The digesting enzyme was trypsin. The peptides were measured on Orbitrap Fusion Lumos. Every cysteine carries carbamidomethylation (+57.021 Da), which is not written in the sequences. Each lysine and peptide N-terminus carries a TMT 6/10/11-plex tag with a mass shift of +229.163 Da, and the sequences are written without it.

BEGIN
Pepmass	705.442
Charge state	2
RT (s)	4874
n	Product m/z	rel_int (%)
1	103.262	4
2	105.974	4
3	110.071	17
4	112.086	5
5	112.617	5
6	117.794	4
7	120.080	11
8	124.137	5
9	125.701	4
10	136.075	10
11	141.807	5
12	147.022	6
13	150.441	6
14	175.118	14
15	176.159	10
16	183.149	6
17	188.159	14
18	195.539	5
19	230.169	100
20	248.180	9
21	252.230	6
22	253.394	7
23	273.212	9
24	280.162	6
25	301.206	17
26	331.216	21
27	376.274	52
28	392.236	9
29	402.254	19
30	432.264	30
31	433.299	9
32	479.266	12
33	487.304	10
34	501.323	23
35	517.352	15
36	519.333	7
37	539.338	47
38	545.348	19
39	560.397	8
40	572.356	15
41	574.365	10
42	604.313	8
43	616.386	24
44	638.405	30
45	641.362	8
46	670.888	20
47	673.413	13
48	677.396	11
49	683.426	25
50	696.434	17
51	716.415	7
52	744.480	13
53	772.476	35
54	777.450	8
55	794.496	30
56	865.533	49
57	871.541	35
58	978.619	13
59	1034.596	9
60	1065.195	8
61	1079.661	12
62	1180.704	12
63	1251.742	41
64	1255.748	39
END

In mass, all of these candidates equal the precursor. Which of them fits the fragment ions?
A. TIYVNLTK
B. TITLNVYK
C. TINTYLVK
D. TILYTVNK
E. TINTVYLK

Answer: B (TITLNVYK).

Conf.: 0.90
Peak assignments: 136.075 -> immonium Y, 230.169 -> cleaved tag, 331.216 -> b1, 376.274 -> y1, 517.352 -> a3, 539.338 -> y2, 545.348 -> b3, 638.405 -> y3, 696.434 -> precursor-H2O 2+, 744.480 -> a5, 772.476 -> b5, 865.533 -> y5, 871.541 -> b6, 1034.596 -> b7, 1079.661 -> y7